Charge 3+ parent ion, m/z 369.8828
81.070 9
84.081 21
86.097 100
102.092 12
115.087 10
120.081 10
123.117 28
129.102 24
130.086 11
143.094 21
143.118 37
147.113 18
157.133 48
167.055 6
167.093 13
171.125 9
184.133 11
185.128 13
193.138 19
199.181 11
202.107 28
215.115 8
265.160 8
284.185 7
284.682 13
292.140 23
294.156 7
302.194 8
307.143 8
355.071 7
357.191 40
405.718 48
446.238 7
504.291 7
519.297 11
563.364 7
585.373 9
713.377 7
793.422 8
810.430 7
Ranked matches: {"ALLPH(cam)VLC(cam)K": "90%"}
Modified residues: carbamidomethylation on H5 and carbamidomethylation on C8
Elemental formula: C50H86N14O12S
Precursor mass error: -0.4 ppm
Matched intensity: 56%
Cleavages seen: 6 of 8
Organism: Mus musculus
Measured neutral mass: 1106.627 Da
Peak labels: imm. K-NH3 = 84.081 | imm. L/I = 86.097 | y1-H2O = 129.102 | y1-NH3 = 130.086 | y1 = 147.113 | a2 = 157.133 | b2 = 185.128 | internal PH(cam) = 292.140 | internal H(cam)V = 294.156 | y2 = 307.143 | y5++ = 357.191 | y6++ = 405.718 | internal LPH(cam)V = 504.291 | y4 = 519.297 | y5 = 713.377 | y6 = 810.430

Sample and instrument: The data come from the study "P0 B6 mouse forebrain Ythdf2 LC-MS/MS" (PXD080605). This one is from Mus musculus. Protease for the digest: trypsin. Acquisition details: instrument Q Exactive Plus, fragmentation HCD.